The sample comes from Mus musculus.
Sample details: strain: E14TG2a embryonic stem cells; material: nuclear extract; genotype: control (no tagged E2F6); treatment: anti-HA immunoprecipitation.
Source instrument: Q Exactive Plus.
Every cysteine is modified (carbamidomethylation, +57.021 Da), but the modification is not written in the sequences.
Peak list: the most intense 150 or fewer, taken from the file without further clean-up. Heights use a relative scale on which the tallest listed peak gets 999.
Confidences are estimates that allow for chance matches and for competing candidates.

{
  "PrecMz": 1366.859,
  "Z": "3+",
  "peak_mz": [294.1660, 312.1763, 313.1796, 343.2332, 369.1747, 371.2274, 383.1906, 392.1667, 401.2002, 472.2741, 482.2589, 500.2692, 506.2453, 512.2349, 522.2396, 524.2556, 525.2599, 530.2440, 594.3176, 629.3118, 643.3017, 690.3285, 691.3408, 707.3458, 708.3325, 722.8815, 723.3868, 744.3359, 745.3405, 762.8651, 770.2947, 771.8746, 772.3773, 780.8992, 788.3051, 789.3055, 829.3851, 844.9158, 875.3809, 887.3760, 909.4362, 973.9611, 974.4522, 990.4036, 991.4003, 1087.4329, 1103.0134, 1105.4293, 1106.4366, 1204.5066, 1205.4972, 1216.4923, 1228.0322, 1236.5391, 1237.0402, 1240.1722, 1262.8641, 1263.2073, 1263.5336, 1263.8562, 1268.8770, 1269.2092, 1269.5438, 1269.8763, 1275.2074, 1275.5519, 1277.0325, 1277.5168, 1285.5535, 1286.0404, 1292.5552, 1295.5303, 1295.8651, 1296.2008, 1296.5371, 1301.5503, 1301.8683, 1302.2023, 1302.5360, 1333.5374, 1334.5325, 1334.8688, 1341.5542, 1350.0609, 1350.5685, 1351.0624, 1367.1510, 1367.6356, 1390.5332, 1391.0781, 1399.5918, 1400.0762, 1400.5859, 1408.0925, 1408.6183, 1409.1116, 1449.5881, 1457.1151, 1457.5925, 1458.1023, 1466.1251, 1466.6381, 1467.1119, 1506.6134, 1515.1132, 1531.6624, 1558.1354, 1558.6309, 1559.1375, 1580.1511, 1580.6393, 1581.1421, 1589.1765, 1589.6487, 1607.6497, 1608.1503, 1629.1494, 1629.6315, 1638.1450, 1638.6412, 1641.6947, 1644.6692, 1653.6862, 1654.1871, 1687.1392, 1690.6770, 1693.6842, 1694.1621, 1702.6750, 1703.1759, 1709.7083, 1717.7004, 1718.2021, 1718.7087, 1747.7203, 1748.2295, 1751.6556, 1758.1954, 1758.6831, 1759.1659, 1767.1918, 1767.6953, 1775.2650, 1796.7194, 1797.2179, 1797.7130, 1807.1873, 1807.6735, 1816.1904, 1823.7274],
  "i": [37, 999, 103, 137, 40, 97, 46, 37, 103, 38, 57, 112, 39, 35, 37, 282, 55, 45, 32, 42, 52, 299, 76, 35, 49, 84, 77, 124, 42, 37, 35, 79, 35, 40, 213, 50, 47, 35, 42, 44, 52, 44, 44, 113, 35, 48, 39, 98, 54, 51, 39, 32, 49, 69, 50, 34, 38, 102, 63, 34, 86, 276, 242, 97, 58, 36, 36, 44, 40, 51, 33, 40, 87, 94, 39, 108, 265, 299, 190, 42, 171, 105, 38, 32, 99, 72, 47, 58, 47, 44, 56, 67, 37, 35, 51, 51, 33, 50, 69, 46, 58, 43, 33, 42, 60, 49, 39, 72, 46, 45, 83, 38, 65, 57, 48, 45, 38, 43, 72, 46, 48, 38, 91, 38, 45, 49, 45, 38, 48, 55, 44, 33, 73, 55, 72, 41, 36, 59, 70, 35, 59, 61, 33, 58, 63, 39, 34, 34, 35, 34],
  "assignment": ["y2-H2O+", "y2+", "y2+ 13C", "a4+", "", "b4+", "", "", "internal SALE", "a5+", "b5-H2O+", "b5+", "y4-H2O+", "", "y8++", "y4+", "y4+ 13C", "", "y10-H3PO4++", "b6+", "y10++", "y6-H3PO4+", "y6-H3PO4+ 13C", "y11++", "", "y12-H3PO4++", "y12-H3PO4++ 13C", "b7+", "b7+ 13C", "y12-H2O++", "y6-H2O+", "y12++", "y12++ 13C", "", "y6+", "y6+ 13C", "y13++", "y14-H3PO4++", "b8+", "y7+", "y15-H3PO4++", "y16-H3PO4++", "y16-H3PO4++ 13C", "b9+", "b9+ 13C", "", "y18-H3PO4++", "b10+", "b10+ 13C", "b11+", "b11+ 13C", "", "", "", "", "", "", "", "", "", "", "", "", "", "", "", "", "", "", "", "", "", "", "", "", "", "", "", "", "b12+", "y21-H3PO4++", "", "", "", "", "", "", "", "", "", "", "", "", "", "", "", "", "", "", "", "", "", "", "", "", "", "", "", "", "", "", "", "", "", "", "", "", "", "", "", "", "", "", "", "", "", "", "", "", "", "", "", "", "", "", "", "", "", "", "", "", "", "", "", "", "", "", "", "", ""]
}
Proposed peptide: VSALEEDMDDVES[Phospho]S[Phospho]EEEEEEDEKLERVPS[Phospho]PDHR
Confidence in the match: 0.99
Also possible: none in contention
Chemical formula: C156H247N42O79P3S
Calculated monoisotopic mass: 4097.5535 Da
Share of listed intensity explained: 40%
Bond coverage: 18 of 32
Source protein: Pre-mRNA-splicing factor 38A (Prpf38a, Q4FK66)
Measured neutral mass: 4097.555 Da
Residues whose order the peaks leave open: V1-L4, S13-E20, L24-E25, P28-S29, P30-D31, H32-R33